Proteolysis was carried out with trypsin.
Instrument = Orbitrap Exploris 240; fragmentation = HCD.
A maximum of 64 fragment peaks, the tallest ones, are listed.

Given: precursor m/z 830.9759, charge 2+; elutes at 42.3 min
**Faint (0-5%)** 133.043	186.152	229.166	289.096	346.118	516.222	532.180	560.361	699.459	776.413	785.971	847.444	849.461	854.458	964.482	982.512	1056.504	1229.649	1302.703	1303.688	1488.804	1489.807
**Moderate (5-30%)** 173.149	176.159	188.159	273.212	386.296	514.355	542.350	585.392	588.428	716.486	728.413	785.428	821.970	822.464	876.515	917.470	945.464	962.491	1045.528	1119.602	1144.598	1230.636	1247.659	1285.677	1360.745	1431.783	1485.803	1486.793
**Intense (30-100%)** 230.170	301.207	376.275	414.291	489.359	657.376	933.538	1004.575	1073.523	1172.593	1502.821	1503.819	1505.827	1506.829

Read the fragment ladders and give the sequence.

The precursor's neutral mass is 1659.937 Da, given m/z 830.9759 and charge 2+.

The y series goes from the C-terminus, and its starting value is water plus a proton (19.018):
y1 376.275: +357.257 = K(+229.16)
y2 489.359: +113.084 = L/I
y3 588.428: +99.069 = V
y4 716.486: +128.058 = Q
y5 876.515: +160.029 = C(+57.02)
y6 933.538: +57.023 = G
y7 1004.575: +71.037 = A
y8 1119.602: +115.027 = D
y9 1247.659: +128.057 = Q
y10 1360.745: +113.086 = L/I
Between the last y ion and the whole peptide (MH+): 300.20 = A with the terminal +229.16

b series, reading in from the N-terminus, initial value a proton (1.007):
b1 301.207: +300.200 = A with the terminal +229.16
b2 414.291: +113.084 = L/I
b3 542.350: +128.059 = Q
b4 657.376: +115.026 = D
b5 728.413: +71.037 = A
b6 785.428: +57.015 = G
b7 945.464: +160.036 = C(+57.02)
b8 1073.523: +128.059 = Q
b9 1172.593: +99.070 = V
b10 1285.677: +113.084 = L/I
End of the b ladder to MH+ - H2O: 357.26 = K(+229.16)

The matching sequence is [+229.1629]-AIQDAGC[+57.0215]QVLK[+229.1629], which has a calculated mass of 1659.938 Da. These steps cannot tell L from I.

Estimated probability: 0.99
Fragment assignments:
imm(C(cam)): 133.043
whole tag: 230.170
a1+: 273.212
internal C[+57.0215]Q: 289.096
b1+: 301.207
internal GC[+57.0215]Q: 346.118
y1+: 376.275
a2+: 386.296
b2+: 414.291
y2+: 489.359
a3+: 514.355
b3+: 542.350
y3+: 588.428
b4+: 657.376
y4-NH3+: 699.459
y4+: 716.486
b5+: 728.413
b6+: 785.428
precursor-H2O++: 821.970
precursor-NH3++: 822.464
y5+: 876.515
a7+: 917.470
y6+: 933.538
b7+: 945.464
y7+: 1004.575
a8+: 1045.528
b8-NH3+: 1056.504
b8+: 1073.523
y8+: 1119.602
a9+: 1144.598
b9+: 1172.593
y9-H2O+: 1229.649
y9-NH3+: 1230.636
y9+: 1247.659
b10+: 1285.677
y10+: 1360.745